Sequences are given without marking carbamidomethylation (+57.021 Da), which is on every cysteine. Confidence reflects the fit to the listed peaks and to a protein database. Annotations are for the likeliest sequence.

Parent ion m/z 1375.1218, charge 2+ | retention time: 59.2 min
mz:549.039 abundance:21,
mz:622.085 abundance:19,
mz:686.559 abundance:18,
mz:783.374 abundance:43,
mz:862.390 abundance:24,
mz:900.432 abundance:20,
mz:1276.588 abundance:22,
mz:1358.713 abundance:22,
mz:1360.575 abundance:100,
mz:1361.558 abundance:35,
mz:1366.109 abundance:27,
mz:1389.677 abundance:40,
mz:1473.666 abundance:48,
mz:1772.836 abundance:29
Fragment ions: y7 = 783.374, y12 = 1360.575, y13 +L = 1473.666, y15 +WI = 1772.836, b7 = 862.390, b10 +DWI = 1276.588, b11 +L = 1389.677, prec-H2O²⁺ = 1366.109
Candidates, best first: {"MDKEETKDWILPSDYDHAEAEAR": "uncertain"}

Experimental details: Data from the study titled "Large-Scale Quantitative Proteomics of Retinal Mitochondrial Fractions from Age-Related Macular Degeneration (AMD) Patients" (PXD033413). Organism(s): Homo sapiens. Proteins were digested with trypsin. Note that the instrument was Orbitrap Fusion Lumos.